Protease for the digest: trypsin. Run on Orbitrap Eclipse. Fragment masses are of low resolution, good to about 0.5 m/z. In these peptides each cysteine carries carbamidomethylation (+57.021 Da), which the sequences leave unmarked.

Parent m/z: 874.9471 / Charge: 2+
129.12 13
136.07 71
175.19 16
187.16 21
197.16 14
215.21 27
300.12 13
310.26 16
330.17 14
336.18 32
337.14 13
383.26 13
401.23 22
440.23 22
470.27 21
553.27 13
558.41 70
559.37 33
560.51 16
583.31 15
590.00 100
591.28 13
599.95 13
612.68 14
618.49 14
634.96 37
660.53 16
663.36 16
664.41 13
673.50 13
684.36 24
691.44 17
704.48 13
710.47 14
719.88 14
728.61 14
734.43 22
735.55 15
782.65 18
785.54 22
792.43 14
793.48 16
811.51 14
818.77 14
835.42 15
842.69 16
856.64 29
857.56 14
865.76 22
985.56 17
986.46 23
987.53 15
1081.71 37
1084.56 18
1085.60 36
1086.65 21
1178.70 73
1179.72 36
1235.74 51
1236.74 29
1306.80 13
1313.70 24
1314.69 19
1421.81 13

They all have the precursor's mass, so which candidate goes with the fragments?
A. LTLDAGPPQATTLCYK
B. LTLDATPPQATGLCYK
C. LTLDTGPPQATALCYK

A, namely LTLDAGPPQATTLCYK.

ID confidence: almost certain
Explained peaks: 310.26 (y2); 470.27 (y3); 583.31 (y4); 684.36 (y5); 785.54 (y6); 856.64 (y7); 1081.71 (y9); 1178.70 (y10); 590.00 (y10(2+)); 1235.74 (y11); 618.49 (y11(2+)); 1306.80 (y12); 1421.81 (y13); 818.77 (y15(2+)); 215.21 (b2); 129.12 (y1-H2O); 197.16 (b2-H2O); 187.16 (a2); 136.07 (immonium Y); 857.56 (y7 13C); 1179.72 (y10 13C); 1236.74 (y11 13C)